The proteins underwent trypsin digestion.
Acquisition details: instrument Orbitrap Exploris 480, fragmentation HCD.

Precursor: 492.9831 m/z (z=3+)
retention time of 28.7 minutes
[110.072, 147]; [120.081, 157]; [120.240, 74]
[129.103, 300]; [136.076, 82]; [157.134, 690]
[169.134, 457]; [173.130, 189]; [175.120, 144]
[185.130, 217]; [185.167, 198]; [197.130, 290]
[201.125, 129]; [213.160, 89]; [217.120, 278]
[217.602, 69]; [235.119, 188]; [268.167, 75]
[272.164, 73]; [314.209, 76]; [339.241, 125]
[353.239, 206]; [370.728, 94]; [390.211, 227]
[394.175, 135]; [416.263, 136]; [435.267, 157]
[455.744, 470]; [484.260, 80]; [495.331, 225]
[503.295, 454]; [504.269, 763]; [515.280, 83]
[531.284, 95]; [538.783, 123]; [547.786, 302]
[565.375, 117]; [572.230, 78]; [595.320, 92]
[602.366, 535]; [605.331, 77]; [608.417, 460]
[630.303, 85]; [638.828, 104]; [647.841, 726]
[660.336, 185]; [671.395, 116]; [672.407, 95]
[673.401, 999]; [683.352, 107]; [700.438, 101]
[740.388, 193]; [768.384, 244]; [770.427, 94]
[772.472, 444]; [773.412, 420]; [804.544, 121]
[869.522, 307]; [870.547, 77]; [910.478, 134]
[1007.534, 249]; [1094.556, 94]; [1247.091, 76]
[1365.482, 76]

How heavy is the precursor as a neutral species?
Take the m/z, subtract 1.00728, multiply what remains by 3, and you get 1475.927 Da.

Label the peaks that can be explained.
175.120 y1; 390.211 y3; 503.295 y4; 602.366 y5; 673.401 y6; 772.472 y7; 869.522 y8; 435.267 y8++; 495.331 b5; 608.417 b6; 353.239 b7++; 804.544 b8; 268.167 int(PVA)

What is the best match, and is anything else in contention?
AKVPVLPVAVINTR
How sure: 99%
Probable co-eluting peptide: ALSLSPHLEDLAGR (3+), giving 185.130 b2; 272.164 b3; 416.263 y4; 660.336 y6; 910.478 y8; 1007.534 y9